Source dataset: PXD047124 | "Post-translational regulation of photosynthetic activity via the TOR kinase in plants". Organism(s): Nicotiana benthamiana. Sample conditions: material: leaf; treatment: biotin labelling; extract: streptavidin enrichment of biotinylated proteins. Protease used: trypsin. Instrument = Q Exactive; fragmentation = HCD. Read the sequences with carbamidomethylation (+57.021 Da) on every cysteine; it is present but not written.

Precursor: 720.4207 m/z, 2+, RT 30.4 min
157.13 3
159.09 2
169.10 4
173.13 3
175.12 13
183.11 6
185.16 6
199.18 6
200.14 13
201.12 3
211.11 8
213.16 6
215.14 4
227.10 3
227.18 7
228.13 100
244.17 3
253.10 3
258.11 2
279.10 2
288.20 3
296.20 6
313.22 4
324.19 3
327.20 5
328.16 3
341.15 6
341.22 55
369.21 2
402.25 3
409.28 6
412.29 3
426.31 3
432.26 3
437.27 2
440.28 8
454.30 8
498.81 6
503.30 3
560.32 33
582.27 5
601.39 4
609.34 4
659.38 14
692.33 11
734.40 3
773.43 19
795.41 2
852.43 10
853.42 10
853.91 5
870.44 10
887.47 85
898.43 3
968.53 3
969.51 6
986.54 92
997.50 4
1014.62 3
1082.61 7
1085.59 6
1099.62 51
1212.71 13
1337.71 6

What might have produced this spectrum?
LNILVNNVGTNIR (0.99)

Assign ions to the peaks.
m/z 228.13: b2
m/z 986.54: y9
m/z 887.47: y8
m/z 341.22: b3
m/z 1099.62: y10
m/z 560.32: y5
m/z 773.43: y7
m/z 659.38: y6
m/z 1212.71: y11
m/z 175.12: y1
m/z 200.14: a2
m/z 870.44: y8-NH3
m/z 454.30: b4
m/z 211.11: b2-NH3
m/z 440.28: int NILV
m/z 227.18: int IL
m/z 969.51: y9-NH3
m/z 199.18: int IL-CO
m/z 213.16: int LV
m/z 185.16: int LV-CO
m/z 327.20: int LVN
m/z 313.22: a3
m/z 426.31: a4
m/z 288.20: y2
m/z 328.16: int VNN
m/z 968.53: y9-H2O
m/z 503.30: y4
m/z 402.25: y3
m/z 324.19: b3-NH3
m/z 437.27: b4-NH3

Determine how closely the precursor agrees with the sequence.
The computed m/z is 720.4201; the error is therefore +0.9 ppm.